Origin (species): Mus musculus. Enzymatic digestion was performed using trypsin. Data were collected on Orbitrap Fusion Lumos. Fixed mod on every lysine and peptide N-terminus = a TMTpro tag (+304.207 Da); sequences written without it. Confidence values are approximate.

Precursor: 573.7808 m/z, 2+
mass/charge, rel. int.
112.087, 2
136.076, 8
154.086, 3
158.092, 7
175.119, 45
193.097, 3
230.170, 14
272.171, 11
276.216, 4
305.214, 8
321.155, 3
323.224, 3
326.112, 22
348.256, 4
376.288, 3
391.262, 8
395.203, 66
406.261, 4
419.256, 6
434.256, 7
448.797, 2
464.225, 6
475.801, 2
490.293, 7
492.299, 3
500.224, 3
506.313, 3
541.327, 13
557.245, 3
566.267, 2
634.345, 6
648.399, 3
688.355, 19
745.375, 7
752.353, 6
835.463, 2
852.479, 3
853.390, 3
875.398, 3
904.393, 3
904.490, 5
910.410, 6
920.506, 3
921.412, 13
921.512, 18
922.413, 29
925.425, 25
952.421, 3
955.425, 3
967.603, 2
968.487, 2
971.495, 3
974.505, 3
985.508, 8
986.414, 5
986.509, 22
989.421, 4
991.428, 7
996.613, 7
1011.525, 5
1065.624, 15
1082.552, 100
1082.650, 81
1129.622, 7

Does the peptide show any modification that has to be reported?
Yes. What should be reported: oxidation on M3.

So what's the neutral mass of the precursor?
Taking the proton mass 1.00728 off the m/z and then multiplying by 2 gives 1145.547 Da.

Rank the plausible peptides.
NAM(+15.99)DGYR
Confidence in the match: high, 90%

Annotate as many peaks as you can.
112.087 → imm(R-17)
136.076 → imm(Y)
158.092 → y(1)-17
175.119 → y(1)
305.214 → tag ion
321.155 → y(2)-17
391.262 → a(1)
395.203 → y(3)
419.256 → b(1)
490.293 → b(2)
688.355 → b(4)-64
745.375 → b(5)-64
752.353 → b(4)

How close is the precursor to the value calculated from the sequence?
Referenced to the computed m/z of 573.7803, the error is +0.9 ppm.

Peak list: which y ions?
y1 and y3.

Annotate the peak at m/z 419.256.
The ion b(1) accounts for m/z 419.256: the first residue (N), charge 1+.